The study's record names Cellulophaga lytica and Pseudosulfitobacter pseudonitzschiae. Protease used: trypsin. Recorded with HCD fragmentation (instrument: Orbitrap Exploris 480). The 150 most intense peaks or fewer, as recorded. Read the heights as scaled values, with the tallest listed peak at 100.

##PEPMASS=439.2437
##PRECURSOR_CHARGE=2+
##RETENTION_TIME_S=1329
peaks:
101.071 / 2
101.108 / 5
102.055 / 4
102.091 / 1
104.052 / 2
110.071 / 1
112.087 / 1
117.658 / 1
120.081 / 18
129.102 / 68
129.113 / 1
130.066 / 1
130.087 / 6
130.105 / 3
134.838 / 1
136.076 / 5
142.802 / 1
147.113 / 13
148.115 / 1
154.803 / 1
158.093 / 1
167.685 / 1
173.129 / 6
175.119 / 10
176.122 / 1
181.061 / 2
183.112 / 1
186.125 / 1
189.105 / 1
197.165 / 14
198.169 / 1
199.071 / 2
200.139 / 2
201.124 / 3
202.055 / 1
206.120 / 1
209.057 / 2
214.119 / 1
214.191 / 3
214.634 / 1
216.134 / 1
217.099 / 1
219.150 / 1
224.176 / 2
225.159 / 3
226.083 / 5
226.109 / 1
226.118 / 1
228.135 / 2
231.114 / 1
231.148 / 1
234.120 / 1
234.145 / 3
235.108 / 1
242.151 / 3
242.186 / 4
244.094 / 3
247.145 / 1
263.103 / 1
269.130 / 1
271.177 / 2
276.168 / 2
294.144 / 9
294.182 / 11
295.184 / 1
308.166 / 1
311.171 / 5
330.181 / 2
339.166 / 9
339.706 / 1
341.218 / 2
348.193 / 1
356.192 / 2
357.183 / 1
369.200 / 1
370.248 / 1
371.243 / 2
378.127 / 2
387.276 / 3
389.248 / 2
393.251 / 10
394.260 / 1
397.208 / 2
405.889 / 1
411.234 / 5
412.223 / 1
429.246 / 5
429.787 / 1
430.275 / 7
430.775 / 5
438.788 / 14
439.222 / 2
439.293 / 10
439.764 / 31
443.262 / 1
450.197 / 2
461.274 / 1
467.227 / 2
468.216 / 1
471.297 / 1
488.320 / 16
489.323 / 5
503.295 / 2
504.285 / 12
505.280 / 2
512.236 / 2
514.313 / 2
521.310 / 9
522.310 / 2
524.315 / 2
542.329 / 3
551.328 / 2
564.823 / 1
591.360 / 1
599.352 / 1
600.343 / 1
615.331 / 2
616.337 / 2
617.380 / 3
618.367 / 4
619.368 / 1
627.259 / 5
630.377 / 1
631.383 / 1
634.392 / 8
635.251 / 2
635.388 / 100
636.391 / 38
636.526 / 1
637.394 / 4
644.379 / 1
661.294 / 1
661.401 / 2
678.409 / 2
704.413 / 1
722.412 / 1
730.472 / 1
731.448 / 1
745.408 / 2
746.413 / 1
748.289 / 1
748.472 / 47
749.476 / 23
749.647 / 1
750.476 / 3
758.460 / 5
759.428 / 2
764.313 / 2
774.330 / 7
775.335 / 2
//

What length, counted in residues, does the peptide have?
Residue count: 7.

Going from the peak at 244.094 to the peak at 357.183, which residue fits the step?
The interval measures 113.089 and matches leucine or isoleucine (L/I), residue mass 113.084.

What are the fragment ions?
101.071 → immonium Q
101.108 → immonium K
102.055 → a1
120.081 → immonium F
129.102 → y1-H2O
130.087 → y1-NH3
147.113 → y1
148.115 → y1 M+1
226.083 → b2-H2O
244.094 → b2
294.182 → y2
295.184 → y2 M+1
339.166 → b3-H2O
357.183 → b3
393.251 → y3
467.227 → b4-H2O
468.216 → b4-NH3
504.285 → y4-NH3
521.310 → y4
522.310 → y4 M+1
634.392 → y5

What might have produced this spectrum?
ENIQVFK
Assignment confidence: 99%
Probably co-isolated: KAQTLFDDYSK/3 at m/z 439.22, with b2 200.139, y2 234.145, y3 397.208, b4 429.246, y4 512.236, b5 542.329, y6 774.330